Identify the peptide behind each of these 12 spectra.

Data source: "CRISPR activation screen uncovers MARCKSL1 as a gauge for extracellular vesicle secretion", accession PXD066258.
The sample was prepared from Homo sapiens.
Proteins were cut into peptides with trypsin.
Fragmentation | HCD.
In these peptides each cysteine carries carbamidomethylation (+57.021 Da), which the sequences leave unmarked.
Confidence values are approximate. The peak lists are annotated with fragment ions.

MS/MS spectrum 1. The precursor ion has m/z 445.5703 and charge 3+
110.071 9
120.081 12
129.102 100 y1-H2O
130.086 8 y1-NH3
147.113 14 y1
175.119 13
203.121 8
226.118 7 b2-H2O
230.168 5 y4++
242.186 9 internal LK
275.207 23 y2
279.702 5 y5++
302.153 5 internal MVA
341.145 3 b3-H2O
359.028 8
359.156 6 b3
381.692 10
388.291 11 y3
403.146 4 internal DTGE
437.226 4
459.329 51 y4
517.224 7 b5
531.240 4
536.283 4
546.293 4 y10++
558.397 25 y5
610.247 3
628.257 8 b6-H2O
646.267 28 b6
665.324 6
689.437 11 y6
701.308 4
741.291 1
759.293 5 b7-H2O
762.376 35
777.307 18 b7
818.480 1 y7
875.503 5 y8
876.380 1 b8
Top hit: DKDTGEMVALKK 99%
PTMs: none
Bond coverage: 10 of 11
Precursor neutral mass: 1333.689 Da
Order taken from the database: D1-K2

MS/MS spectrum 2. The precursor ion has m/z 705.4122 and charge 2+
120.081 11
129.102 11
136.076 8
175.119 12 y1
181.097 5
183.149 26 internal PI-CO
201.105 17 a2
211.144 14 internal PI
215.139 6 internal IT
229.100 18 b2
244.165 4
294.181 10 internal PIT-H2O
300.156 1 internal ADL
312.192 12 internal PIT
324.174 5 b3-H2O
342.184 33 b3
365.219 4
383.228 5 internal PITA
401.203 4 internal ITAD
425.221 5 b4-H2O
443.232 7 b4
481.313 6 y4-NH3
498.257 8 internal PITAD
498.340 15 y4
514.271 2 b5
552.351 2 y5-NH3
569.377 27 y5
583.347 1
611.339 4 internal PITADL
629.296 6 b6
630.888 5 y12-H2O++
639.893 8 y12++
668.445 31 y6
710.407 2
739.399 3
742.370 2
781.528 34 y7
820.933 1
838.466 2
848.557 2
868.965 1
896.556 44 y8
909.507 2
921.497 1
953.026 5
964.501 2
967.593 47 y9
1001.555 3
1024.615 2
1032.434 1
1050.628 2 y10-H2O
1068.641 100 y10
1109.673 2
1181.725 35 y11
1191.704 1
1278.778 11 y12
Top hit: MPITADLVAPILR 99%
PTMs: none
Bond coverage: 10 of 12
Precursor neutral mass: 1408.810 Da
Order taken from the database: P10-L12

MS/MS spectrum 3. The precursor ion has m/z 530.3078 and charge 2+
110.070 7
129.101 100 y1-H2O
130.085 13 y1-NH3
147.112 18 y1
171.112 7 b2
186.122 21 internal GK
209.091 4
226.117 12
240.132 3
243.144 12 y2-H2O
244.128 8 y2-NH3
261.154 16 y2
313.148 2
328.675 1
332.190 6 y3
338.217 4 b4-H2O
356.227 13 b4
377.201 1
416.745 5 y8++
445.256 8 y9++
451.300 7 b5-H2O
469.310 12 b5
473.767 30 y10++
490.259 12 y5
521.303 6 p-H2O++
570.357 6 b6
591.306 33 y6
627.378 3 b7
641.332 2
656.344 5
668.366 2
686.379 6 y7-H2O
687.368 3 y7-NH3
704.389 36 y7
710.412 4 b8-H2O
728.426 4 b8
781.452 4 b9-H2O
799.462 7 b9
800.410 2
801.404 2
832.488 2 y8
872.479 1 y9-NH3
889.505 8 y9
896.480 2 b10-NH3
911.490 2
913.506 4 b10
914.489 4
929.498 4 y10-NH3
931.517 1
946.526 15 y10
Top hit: LGGKLTGTANK 99%
PTMs: none
Bond coverage: 10 of 10
Precursor neutral mass: 1058.601 Da
Order taken from the database: none

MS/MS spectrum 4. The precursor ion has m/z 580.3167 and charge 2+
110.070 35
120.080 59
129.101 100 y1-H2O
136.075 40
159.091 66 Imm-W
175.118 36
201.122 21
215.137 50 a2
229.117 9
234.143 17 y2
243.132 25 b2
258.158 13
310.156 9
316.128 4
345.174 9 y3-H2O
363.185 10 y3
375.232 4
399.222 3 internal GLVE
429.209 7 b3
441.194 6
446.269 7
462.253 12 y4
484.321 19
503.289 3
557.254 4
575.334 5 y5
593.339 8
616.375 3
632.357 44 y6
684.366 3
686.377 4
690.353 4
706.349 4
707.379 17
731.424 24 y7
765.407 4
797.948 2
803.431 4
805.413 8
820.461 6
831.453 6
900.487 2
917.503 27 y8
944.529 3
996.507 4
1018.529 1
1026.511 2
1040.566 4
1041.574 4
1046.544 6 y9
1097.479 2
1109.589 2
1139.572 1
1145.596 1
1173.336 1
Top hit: LEWVGLVESK 99%
PTMs: none
Bond coverage: 8 of 9
Precursor neutral mass: 1158.619 Da
Order taken from the database: S9-K10

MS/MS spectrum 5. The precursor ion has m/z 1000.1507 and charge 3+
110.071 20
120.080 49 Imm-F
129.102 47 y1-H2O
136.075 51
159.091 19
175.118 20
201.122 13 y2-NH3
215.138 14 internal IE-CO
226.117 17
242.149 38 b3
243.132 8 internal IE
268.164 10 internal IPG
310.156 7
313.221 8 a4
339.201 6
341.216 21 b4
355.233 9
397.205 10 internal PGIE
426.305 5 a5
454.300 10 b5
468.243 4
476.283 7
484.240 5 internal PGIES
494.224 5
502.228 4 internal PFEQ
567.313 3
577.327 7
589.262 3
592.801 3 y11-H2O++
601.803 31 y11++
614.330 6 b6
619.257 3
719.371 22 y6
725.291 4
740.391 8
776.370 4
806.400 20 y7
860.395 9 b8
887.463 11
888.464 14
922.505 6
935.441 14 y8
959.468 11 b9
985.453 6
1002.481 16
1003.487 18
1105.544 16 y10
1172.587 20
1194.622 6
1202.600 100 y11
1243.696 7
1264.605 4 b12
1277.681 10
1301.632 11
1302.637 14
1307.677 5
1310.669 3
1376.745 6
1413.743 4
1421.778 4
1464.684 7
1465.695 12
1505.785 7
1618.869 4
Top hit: AAVVLCMDVGFTMSNSIPGIESPFEQAK 90%
PTMs: only the fixed ones
Bond coverage: 12 of 27
Precursor neutral mass: 2997.430 Da
Order taken from the database: A1-V3, M7-D8, G10-T12, M13-I17, G19-I20, P23-K28

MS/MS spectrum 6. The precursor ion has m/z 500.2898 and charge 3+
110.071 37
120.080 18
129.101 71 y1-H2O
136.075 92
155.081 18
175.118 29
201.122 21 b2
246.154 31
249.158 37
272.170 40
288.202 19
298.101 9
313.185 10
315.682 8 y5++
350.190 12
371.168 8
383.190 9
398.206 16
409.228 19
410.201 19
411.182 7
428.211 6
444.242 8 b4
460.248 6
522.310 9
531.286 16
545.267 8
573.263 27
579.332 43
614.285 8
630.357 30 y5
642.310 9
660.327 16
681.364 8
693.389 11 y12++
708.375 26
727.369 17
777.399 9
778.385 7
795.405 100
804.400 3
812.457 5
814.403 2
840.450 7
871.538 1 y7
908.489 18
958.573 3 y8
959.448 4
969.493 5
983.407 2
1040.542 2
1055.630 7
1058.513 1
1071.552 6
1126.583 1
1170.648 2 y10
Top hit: ISKDPSKIPSWLK 90%
PTMs: none
Bond coverage: 7 of 12
Precursor neutral mass: 1497.848 Da
Order taken from the database: K7-I8, P9-K13

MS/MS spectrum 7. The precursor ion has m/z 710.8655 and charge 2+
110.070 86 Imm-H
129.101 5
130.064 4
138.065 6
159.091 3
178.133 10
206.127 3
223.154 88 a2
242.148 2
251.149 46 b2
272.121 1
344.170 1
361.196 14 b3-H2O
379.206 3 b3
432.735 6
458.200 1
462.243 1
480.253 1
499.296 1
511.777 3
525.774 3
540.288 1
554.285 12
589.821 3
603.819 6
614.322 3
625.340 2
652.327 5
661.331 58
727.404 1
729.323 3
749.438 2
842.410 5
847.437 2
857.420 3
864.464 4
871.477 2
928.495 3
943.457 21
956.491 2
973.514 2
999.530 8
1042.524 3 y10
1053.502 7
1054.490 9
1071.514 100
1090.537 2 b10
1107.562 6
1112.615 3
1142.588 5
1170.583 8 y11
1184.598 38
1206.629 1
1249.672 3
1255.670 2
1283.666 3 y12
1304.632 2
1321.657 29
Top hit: HLQPHDAPGHGVR 90%
PTMs: none
Bond coverage: 4 of 12
Precursor neutral mass: 1419.716 Da
Order taken from the database: P4-H10, G11-R13

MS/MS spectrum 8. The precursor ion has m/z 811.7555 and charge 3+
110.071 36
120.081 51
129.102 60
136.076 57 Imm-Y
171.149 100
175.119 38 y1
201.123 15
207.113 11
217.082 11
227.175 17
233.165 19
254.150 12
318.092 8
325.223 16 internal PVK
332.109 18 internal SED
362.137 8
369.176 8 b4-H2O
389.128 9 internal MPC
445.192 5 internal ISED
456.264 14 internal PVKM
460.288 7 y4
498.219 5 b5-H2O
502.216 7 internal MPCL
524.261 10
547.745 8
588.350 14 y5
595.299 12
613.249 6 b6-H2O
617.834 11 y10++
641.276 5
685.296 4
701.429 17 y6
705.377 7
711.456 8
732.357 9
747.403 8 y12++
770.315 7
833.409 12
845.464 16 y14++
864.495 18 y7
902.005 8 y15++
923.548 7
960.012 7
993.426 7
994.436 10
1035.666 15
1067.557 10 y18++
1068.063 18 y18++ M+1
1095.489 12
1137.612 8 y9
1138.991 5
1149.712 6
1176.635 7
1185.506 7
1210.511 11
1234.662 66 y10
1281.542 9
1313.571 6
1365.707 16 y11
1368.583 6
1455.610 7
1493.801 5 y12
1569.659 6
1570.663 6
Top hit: EGISEDLPVKMPCLYLQTLAR 99%
PTMs: only the fixed ones
Bond coverage: 12 of 20
Precursor neutral mass: 2432.245 Da
Order taken from the database: E1-I3, S4-D6, P8-V9, C13-L14, T18-A20

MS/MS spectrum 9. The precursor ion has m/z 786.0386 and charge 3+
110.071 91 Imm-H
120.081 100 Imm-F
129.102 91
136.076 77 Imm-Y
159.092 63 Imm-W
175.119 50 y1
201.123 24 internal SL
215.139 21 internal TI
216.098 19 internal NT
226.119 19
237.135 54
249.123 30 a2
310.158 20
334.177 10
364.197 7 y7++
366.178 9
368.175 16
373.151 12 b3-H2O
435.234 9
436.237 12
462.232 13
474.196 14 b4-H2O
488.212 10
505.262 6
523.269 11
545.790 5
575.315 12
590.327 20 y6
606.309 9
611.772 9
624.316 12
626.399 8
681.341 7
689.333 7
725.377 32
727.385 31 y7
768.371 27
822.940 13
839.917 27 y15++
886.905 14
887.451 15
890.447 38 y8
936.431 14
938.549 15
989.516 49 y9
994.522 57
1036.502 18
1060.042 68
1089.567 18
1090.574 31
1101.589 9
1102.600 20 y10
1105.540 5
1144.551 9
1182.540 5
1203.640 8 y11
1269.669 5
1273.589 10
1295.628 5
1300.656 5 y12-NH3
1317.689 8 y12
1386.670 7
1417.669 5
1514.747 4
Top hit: EFNTWTEMNTIVYHGSLASR 90%
PTMs: none
Bond coverage: 9 of 19
Precursor neutral mass: 2355.094 Da
Order taken from the database: E1-W5, T6-M8, G15-S19

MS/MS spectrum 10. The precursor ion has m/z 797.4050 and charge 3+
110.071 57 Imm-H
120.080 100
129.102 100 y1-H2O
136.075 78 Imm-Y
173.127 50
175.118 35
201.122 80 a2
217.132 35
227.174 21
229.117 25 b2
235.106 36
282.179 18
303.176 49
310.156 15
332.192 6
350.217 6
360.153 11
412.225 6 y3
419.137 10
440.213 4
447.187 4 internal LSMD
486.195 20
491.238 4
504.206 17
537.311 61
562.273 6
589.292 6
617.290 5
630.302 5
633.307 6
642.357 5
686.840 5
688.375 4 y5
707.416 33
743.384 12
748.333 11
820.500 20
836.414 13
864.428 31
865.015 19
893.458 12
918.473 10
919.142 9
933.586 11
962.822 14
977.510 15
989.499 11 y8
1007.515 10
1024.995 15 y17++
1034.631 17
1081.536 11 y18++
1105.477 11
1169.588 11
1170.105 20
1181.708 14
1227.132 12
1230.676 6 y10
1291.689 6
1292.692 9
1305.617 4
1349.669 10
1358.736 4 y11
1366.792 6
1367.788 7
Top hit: EVLSMDDEIQKLATELYHQK 90%
PTMs: none
Bond coverage: 7 of 19
Precursor neutral mass: 2389.193 Da
Order taken from the database: E1-V2, S4-I9, K11-L12, A13-E15, L16-Y17, H18-K20

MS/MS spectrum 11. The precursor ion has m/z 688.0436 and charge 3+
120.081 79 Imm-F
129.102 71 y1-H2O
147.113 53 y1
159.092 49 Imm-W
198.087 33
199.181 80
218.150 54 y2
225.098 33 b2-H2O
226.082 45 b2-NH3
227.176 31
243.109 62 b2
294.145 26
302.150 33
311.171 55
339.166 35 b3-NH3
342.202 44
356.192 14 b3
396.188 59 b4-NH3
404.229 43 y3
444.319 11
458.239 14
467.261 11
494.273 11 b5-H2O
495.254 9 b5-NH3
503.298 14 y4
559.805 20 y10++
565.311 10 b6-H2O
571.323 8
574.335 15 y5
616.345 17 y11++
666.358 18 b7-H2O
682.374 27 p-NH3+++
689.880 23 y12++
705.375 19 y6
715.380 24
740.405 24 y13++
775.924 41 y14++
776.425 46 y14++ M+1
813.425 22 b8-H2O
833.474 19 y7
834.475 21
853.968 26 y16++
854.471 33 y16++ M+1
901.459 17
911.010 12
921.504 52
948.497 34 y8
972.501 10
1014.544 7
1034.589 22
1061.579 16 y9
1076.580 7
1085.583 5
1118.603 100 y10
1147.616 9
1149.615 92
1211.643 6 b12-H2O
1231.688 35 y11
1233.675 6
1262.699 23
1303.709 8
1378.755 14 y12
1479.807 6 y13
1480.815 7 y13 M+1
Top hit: QNIGVATFIGLDKMAVWAK 99%
PTMs: none
Bond coverage: 16 of 18
Precursor neutral mass: 2061.109 Da
Order taken from the database: Q1-N2, G4-V5

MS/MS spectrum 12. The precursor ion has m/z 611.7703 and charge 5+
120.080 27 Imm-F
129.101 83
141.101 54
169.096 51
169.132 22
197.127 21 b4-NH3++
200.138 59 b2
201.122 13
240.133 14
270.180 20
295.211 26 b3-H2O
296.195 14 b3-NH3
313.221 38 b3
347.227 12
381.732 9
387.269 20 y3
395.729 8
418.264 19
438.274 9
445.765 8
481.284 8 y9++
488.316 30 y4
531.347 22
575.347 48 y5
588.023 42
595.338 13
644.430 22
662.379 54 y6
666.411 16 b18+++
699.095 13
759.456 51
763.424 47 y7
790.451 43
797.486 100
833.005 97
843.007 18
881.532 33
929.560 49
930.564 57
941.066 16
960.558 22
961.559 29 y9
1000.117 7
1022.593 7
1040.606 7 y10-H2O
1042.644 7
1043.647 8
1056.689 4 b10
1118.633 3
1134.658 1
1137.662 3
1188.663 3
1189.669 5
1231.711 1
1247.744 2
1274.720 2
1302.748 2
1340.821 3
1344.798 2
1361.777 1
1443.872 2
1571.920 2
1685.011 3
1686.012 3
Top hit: AKLPLGLLLHPFKDLVQLPVVTSSTIVR 90%
PTMs: none
Bond coverage: 10 of 27
Precursor neutral mass: 3053.815 Da
Order taken from the database: A1-K2, P4-H10, P11-L18, I26-R28